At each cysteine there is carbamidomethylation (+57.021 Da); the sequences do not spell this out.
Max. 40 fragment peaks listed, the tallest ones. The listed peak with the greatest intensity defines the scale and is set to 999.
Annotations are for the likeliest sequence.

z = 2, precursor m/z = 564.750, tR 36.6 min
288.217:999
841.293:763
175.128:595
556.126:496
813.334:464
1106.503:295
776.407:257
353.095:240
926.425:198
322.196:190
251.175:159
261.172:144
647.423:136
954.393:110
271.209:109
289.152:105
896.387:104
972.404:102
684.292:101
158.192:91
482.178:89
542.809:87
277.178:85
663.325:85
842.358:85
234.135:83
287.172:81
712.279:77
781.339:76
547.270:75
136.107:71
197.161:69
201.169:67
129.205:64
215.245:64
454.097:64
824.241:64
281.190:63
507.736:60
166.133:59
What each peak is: y_2 = 288.217; b_3 = 353.095; y_8^2+ = 507.736; b_6 = 712.279; y_6 = 776.407; b_7 = 841.293; y_7-NH3 = 896.387; b_8 = 954.393
First choice: NTDEMVELR with a sodium ion in place of a proton (+21.982 Da) (unlocalised) - fairly confident, 90%

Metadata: The sample was prepared from Homo sapiens. Sample conditions: run type: fraction series; strain: HCCLM3; material: cultured cells; health: hepatocellular carcinoma; medium: DMEM with 10% fetal bovine serum; extract: whole-cell lysate tryptic peptides, high-pH reversed-phase fractionated; fraction: 1. Digestion protease: trypsin. MS2 spectra: HCD, acquired on Q Exactive HF.